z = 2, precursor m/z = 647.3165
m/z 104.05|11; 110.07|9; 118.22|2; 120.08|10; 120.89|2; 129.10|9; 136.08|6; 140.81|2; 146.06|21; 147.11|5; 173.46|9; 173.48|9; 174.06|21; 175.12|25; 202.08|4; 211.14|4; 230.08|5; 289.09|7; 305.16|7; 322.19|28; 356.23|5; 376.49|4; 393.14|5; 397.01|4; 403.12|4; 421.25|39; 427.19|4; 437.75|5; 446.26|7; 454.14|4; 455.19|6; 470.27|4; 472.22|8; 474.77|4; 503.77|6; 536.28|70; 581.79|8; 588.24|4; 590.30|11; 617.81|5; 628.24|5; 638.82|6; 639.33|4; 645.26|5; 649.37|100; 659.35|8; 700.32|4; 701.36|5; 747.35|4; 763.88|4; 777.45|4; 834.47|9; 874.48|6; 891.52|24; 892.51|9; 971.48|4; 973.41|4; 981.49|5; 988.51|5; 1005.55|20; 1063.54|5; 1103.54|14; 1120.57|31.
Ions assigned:
175.12	y1 +R
322.19	y2 +F
421.25	y3 +V
536.28	y4 +D
649.37	y5 +L
446.26	y6^2 +K(gg)
1005.55	y7 +N
1120.57	y8 +D
174.06	b1 +(ac)-M
289.09	b2 +D
403.12	b3 +N
645.26	b4 +K(gg)
305.16	y2-17
874.48	y6-17
437.75	y6-17^2
988.51	y7-17
1103.54	y8-17
628.24	b4-17
146.06	a1
202.08	DN-28 internal
230.08	DN internal
356.23	K(gg)L internal
472.22	DNK(gg) internal
104.05	imm. M
120.08	imm. F
Likeliest peptide: (ac)-MDNK(gg)LDVFR
Estimated confidence: high
Mods: acetylation on the N-terminus and a diglycine remnant of ubiquitin on K4
Chemical formula: C55H88N16O18S
Backbone bonds with an ion: 8 of 8
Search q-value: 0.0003
Taxon: Mus musculus
Stretches of unproven order: none

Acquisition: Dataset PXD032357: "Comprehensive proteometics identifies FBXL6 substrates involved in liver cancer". The material is from Mus musculus. The sample: material: liver tissue; health: normal tissue. For digestion, trypsin was used. Fragmentation was carried out by HCD, with Orbitrap Fusion as the instrument.